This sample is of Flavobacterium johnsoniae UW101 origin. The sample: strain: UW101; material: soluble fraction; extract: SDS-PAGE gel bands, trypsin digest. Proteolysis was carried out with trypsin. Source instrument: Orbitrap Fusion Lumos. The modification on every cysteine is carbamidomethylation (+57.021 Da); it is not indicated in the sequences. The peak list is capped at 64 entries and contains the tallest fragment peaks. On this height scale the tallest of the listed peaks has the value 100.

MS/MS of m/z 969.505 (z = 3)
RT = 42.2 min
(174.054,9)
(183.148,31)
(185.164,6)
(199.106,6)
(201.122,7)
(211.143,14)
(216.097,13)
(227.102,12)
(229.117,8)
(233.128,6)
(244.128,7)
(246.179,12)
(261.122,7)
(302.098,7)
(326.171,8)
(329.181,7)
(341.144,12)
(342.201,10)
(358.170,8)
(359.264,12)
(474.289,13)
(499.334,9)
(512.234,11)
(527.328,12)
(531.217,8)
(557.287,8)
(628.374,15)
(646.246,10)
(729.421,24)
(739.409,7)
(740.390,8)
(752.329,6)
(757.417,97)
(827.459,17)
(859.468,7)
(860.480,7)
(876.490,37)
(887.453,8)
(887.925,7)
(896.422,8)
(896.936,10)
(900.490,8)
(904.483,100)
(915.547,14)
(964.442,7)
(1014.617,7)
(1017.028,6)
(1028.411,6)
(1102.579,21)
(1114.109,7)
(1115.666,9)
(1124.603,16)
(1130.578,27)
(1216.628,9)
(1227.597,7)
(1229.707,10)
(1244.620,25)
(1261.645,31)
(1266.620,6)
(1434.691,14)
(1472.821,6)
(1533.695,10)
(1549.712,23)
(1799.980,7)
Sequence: RLGSITEFPENW[Trp->Kynurenin]DKNTVTNLLDLVK
Estimated confidence: very likely
Also possible: none found
Chemical formula: C129H208N34O42
Monoisotopic mass: 2905.5185 Da
Intensity explained: 71%
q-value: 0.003
Protein: Candidate esterase Carbohydrate esterase family 1 (Fjoh_4810, A5FAG7)
Location: 181-205
Protein's organism: Flavobacterium johnsoniae
Stretches of unproven order: R1-I5, P9-E10, T18-L21, V24-K25
Fragment assignments: 246.179 y(2) +VK; 359.264 y(3) +L; 474.289 y(4) +D; 915.547 y(8); 1014.617 y(9) +V; 1115.666 y(10) +T; 1229.707 y(11) +N; 1472.821 y(13) +DK; 527.328 b(5); 628.374 b(6) +T; 757.417 b(7) +E; 904.483 b(8) +F; 1130.578 b(10) +PE; 1244.620 b(11) +N; 1434.691 b(12) +W[Trp->Kynurenin]; 1549.712 b(13) +D; 739.409 b(7)-H2O; 740.390 b(7)-NH3; 887.453 b(8)-NH3; 1227.597 b(11)-NH3; 887.925 b(15)-NH3(2+); 499.334 a(5); 729.421 a(7); 876.490 a(8); 1102.579 a(10); 1216.628 a(11); 199.106 PE-CO internal; 201.122 SI internal; 216.097 NT internal; 227.102 PE internal; 229.117 LD internal; 244.128 DK internal; 329.181 TNL internal; 341.144 PEN internal; 342.201 LLD internal; 358.170 DKN internal; 531.217 PENW[Trp->Kynurenin] internal; 646.246 PENW[Trp->Kynurenin]D internal